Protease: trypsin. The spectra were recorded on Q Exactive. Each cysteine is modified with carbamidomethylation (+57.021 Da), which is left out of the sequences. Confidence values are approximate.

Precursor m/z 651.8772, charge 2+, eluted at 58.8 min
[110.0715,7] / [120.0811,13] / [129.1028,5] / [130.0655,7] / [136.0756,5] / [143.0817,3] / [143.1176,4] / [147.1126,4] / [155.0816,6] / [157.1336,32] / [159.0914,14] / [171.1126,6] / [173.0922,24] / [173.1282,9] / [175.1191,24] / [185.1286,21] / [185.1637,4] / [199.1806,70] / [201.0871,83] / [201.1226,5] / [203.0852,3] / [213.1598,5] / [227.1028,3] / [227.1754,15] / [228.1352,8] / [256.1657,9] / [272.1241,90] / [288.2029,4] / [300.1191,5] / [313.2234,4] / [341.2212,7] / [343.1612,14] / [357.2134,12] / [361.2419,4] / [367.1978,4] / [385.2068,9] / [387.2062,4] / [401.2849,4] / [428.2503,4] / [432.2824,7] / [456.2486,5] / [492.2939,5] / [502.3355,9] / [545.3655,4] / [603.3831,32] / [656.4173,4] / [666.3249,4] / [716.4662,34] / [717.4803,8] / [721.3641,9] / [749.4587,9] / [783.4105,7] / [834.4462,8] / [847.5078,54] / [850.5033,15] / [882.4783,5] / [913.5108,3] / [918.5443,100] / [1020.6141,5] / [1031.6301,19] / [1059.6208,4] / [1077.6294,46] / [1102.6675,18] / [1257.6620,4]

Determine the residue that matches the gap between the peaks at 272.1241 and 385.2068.
The step is 113.0827; leucine or isoleucine (L/I) has residue mass 113.0841 and matches it.

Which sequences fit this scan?
AEAIAMITTLLR
How sure: 0.99
Other possibilities: -

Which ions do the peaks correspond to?
157.1336 -> AI-CO internal, 173.0922 -> a2, 175.1191 -> y1, 185.1286 -> AI internal, 201.0871 -> b2, 203.0852 -> AM internal, 256.1657 -> AIA internal, 272.1241 -> b3, 288.2029 -> y2, 357.2134 -> a4, 367.1978 -> b4-H2O, 385.2068 -> b4, 387.2062 -> AIAM internal, 401.2849 -> y3, 428.2503 -> a5, 456.2486 -> b5, 502.3355 -> y4, 603.3831 -> y5, 716.4662 -> y6, 783.4105 -> b8-H2O, 847.5078 -> y7, 918.5443 -> y8, 1031.6301 -> y9, 1102.6675 -> y10
Further peaks fit a co-eluting peptide: LIGGLTGFLATLK (2+, m/z 652.40): 147.1126 -> y1, 227.1754 -> b2, 341.2212 -> b4, 361.2419 -> y3, 432.2824 -> y4, 545.3655 -> y5, 749.4587 -> y7, 850.5033 -> y8, 1020.6141 -> y10, 1077.6294 -> y11